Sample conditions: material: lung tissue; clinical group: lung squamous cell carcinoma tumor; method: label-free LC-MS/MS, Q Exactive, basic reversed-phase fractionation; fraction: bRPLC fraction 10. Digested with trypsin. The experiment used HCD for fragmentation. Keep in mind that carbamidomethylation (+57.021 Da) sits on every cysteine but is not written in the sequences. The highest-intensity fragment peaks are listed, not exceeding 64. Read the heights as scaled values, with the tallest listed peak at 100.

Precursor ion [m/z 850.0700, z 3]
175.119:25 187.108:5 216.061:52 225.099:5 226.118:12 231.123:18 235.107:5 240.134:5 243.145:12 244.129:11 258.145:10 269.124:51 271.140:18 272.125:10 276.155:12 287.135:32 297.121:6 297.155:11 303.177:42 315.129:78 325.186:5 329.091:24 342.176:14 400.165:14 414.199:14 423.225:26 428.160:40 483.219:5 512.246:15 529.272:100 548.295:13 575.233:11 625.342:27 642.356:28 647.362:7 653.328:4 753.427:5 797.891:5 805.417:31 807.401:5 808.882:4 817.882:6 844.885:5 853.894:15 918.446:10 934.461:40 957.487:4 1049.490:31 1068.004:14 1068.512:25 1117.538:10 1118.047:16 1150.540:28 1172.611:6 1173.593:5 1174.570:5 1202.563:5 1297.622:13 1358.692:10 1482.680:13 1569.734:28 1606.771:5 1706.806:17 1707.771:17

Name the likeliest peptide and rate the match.
1. [Carbamyl]-DGVVSVNKHSGQFTDEYLPEQR | secure, 99%

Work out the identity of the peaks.
  529.272 y4
  315.129 b3
  216.061 b2
  303.177 y2
  934.461 y7
  287.135 a3
  1049.490 y8
  805.417 y6
  1150.540 y9
  642.356 y5
  1569.734 y13
  625.342 y5-NH3
  175.119 y1
  1068.512 y18(2+) isotope
  1706.806 y14
  1118.047 y19(2+) isotope
  512.246 y4-NH3
  853.894 y14(2+)
  414.199 b4
  1068.004 y18(2+)
  1482.680 y12
  1297.622 y10
  243.145 int. NK
  1117.538 y19(2+)
  297.121 b3-H2O
  483.219 b5-H2O
  225.099 int. HS
  187.108 int. VS
  844.885 y14-H2O(2+)

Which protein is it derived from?
Nidogen-2 (NID2, Q14112), residues 1336 to 1357.

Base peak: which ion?
The peak at m/z 529.272 is the ion y4, which here means the last 4 residues (PEQR), charge 1+.

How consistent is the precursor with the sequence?
Error in ppm: -4.2 (calculated m/z 850.0736).

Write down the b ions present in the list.
b2, b3 and b4.